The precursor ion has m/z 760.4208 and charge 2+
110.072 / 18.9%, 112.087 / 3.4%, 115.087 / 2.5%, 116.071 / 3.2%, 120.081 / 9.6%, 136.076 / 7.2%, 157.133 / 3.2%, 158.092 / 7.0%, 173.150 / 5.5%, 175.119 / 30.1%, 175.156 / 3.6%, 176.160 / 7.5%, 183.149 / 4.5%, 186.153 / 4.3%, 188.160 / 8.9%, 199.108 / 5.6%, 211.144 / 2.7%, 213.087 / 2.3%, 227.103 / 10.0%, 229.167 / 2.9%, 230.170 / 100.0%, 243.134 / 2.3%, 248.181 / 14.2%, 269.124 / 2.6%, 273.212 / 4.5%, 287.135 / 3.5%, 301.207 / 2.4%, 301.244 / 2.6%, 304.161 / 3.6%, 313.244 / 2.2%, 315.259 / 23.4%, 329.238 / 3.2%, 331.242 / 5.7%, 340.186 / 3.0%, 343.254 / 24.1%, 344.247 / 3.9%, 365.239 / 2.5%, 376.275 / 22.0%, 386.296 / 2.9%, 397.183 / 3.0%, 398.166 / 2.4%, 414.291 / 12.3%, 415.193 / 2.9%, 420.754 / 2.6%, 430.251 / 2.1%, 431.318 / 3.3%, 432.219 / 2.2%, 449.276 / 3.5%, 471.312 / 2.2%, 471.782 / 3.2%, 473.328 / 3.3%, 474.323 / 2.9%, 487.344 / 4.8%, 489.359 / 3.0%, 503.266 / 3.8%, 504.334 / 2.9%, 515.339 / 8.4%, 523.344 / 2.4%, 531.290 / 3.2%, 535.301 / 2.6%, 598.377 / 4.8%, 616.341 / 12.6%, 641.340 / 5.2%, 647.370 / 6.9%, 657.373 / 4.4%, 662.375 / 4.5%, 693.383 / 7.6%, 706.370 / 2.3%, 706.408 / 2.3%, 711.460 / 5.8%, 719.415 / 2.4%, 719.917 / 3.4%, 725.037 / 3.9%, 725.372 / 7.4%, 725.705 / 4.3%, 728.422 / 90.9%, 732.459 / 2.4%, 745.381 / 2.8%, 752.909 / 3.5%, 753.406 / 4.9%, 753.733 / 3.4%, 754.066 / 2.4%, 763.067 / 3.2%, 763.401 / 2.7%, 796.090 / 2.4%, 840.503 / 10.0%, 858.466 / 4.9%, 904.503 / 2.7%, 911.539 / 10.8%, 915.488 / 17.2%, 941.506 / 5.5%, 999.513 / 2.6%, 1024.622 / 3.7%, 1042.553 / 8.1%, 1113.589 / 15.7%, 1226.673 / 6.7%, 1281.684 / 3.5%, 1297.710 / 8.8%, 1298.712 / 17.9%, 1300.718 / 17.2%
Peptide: (tmt)-LATM(ox)LEALQER (prob. 99%)
Chemical formula: C62[13C]4H115N16[15N]O21S; Calculated monoisotopic mass: 1518.8279 Da; Mass error: -0.5 ppm; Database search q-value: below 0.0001; Source protein: Caveolae associated protein 3 (CAVIN3, F7DT73); Protein positions: 32-42; Protein's organism: Equus caballus; Neutral mass: 1518.827 Da
Ion assignments: 112.087 immonium R-NH3; 158.092 y1-NH3; 175.119 y1; 230.170 intact tag; 287.135 y2-NH3; 304.161 y2; 315.259 a1; 343.254 b1; 386.296 a2; 414.291 b2; 415.193 y3-NH3; 432.219 y3; 487.344 a3; 515.339 b3; 598.377 b4-CH4SO; 616.341 y5; 662.375 b4; 711.460 b5-CH4SO; 728.422 p-CH4SO²⁺; 745.381 y6; 840.503 b6-CH4SO; 858.466 y7; 904.503 b6; 911.539 b7-CH4SO; 941.506 y8-CH4SO; 1024.622 b8-CH4SO; 1042.553 y9-CH4SO; 1113.589 y10-CH4SO

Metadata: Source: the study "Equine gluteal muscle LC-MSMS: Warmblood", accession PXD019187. The sample originates from Equus caballus. Sample details: strain: Warmblood; material: gluteus medius muscle; mixed groups: myofibrillar myopathy and control horses in one TMT10 set; extract: RIPA buffer protein extract, tryptic peptides. Proteins were digested with trypsin. Note that the instrument was Q Exactive HF.